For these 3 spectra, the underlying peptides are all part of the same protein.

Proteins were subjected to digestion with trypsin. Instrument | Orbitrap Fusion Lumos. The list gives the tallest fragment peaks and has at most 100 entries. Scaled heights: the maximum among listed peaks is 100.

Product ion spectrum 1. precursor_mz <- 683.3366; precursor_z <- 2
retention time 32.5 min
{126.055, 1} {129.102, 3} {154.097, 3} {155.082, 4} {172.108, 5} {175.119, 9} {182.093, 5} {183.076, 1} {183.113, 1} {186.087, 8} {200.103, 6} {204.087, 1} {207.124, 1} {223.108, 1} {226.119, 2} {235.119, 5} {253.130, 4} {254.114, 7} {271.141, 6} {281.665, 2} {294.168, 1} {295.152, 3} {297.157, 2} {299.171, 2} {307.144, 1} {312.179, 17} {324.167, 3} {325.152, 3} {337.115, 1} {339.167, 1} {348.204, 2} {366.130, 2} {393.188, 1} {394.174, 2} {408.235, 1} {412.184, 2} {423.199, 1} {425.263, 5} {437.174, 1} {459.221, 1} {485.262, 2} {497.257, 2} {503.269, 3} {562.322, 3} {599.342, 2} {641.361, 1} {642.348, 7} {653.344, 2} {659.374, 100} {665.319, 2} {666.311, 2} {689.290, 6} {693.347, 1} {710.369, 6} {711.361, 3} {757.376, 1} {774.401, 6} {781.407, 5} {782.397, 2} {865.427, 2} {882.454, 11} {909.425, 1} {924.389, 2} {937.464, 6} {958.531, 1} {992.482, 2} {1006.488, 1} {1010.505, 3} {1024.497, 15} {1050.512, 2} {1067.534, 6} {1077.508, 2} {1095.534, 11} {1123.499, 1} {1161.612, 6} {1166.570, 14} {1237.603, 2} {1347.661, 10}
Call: QAAASYDPHIHR - 0.99
Peak identities:
m/z 175.119: y1
m/z 312.179: y2
m/z 425.263: y3
m/z 562.322: y4
m/z 659.374: y5
m/z 774.401: y6
m/z 937.464: y7
m/z 1024.497: y8
m/z 1095.534: y9
m/z 1166.570: y10
m/z 1237.603: y11
m/z 200.103: b2
m/z 271.141: b3
m/z 294.168: y2-18
m/z 295.152: y2-17
m/z 408.235: y3-17
m/z 642.348: y5-17
m/z 757.376: y6-17
m/z 1006.488: y8-18
m/z 182.093: b2-18
m/z 183.076: b2-17
m/z 253.130: b3-18
m/z 254.114: b3-17
m/z 324.167: b4-18
m/z 325.152: b4-17
m/z 412.184: b5-17
m/z 689.290: b7-18
m/z 924.389: b9-17
m/z 172.108: a2
m/z 207.124: internal-PH-28
m/z 235.119: internal-PH
m/z 348.204: internal-PHI
m/z 366.130: internal-SYD
m/z 485.262: internal-PHIH
Probable second peptide in the scan: ANIGQTAGGVANHR (2+), giving b2 186.087, b3 299.171, y4 497.257, y6 653.344, y7 710.369, y8 781.407, y9 882.454, y11 1067.534

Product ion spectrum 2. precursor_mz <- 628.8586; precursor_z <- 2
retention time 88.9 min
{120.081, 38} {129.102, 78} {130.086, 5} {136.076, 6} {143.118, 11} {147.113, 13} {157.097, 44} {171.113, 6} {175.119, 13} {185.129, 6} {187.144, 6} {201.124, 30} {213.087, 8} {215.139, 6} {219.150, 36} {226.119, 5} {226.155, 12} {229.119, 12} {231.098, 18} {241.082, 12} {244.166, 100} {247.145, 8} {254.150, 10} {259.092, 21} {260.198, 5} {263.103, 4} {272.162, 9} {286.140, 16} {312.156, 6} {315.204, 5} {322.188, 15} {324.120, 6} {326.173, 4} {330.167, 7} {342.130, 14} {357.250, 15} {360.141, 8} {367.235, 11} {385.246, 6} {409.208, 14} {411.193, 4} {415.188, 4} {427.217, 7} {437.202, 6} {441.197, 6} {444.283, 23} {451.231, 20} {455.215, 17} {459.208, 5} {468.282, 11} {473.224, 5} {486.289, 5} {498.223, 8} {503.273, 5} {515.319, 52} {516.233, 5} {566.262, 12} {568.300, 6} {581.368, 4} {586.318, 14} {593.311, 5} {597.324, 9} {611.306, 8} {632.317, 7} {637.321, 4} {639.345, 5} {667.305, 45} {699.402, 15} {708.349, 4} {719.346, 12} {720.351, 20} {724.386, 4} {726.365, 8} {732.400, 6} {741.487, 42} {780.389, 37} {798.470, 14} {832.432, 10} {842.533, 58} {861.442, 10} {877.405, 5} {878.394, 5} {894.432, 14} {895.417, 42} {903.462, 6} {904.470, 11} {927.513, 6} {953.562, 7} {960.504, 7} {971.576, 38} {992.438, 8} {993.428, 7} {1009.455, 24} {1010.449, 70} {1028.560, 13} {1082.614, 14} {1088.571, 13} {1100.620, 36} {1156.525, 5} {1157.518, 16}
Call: GVEETIIASLPK - 0.99
Peak identities:
m/z 147.113: y1
m/z 244.166: y2
m/z 357.250: y3
m/z 444.283: y4
m/z 515.319: y5
m/z 741.487: y7
m/z 842.533: y8
m/z 971.576: y9
m/z 486.289: y9^2
m/z 1100.620: y10
m/z 157.097: b2
m/z 286.140: b3
m/z 516.233: b5
m/z 130.086: y1-17
m/z 226.155: y2-18
m/z 953.562: y9-18
m/z 1082.614: y10-18
m/z 498.223: b5-18
m/z 611.306: b6-18
m/z 724.386: b7-18
m/z 129.102: a2
m/z 254.150: internal-IAS-18
m/z 272.162: internal-IAS
m/z 342.130: internal-EET-18
m/z 360.141: internal-EET
m/z 385.246: internal-IIAS
m/z 473.224: internal-EETI
Probable second peptide in the scan: DITEVIAEAAPK (2+), giving b2 229.119, y3 315.204, b3 330.167, b4 459.208, y6 586.318, y7 699.402, y8 798.470, y9 927.513, y10 1028.560

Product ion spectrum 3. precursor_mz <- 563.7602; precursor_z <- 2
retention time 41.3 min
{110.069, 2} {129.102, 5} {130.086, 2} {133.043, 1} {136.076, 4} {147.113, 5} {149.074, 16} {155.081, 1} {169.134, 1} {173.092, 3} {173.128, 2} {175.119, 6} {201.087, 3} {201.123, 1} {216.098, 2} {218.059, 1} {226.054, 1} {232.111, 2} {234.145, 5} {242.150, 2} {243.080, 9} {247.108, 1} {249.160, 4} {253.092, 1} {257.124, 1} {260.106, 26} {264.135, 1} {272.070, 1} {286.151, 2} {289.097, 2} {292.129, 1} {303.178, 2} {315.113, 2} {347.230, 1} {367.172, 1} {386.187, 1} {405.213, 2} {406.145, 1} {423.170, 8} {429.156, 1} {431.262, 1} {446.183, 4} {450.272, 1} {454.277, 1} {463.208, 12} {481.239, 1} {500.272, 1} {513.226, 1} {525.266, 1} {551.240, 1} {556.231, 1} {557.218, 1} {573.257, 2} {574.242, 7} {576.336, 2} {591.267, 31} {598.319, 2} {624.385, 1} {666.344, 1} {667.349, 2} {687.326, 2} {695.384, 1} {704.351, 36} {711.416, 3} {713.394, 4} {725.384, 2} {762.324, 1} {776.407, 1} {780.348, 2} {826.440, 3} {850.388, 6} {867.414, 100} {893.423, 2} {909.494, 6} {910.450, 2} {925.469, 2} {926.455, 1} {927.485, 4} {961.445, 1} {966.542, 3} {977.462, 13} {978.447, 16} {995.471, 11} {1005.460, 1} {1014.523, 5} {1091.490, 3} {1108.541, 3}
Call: MQYIQC[+57.0215]QR - 0.99
Peak identities:
m/z 175.119: y1
m/z 303.178: y2
m/z 463.208: y3
m/z 591.267: y4
m/z 704.351: y5
m/z 867.414: y6
m/z 995.471: y7
m/z 260.106: b2
m/z 423.170: b3
m/z 286.151: y2-17
m/z 446.183: y3-17
m/z 573.257: y4-18
m/z 574.242: y4-17
m/z 687.326: y5-17
m/z 850.388: y6-17
m/z 978.447: y7-17
m/z 243.080: b2-17
m/z 406.145: b3-17
m/z 232.111: a2
m/z 242.150: internal-IQ
m/z 264.135: internal-QY-28
m/z 289.097: internal-QC[+57.0215]
m/z 292.129: internal-QY
m/z 405.213: internal-QYI
m/z 133.043: imm. C(cam)
m/z 136.076: imm. Y

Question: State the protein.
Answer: Amino acid transporter transmembrane domain-containing protein (g.17538, A0A1B6GB63, Cuerna arida).

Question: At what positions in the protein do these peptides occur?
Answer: QAAASYDPHIHR (49-60), MQYIQCQR (120-127), GVEETIIASLPK (325-336).

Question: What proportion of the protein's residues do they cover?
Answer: Coverage 7% (32/475 residues).